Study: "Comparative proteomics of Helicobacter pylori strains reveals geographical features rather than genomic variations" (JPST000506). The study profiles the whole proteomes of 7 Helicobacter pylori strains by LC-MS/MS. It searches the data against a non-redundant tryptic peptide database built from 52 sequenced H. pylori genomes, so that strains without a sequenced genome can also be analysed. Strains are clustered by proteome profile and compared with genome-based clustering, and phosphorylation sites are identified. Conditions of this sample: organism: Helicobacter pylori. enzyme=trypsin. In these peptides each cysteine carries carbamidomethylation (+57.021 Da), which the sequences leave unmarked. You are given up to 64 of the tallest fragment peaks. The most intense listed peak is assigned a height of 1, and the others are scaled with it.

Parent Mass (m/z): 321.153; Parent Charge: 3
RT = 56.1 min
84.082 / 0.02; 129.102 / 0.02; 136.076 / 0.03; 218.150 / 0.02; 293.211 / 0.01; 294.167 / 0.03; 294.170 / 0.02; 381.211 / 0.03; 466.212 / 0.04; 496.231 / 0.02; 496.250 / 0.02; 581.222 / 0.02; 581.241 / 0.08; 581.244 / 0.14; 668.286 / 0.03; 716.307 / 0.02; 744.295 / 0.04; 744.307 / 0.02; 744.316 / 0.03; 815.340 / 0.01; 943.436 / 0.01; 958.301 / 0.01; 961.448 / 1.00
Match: RHGDDYAK
Est. probability: 99%
Share of listed intensity explained: 84%
Bond coverage: 5 of 7
Protein: UPF0174 protein HP_1588 (HP_1588, O26107)
Location: 49-56
Protein's organism: Helicobacter pylori
Order taken from the database: R1-H2, G3-D4
Fragment matches: 218.150 (y2 +AK) | 381.211 (y3 +Y) | 496.231 (y4 +D) | 668.286 (y6 +GD) | 294.167 (b2 +RH) | 466.212 (b4 +GD) | 581.244 (b5 +D) | 744.307 (b6 +Y) | 815.340 (b7 +A) | 129.102 (y1-18) | 716.307 (a6) | 961.448 (parent) | 136.076 (imm Y)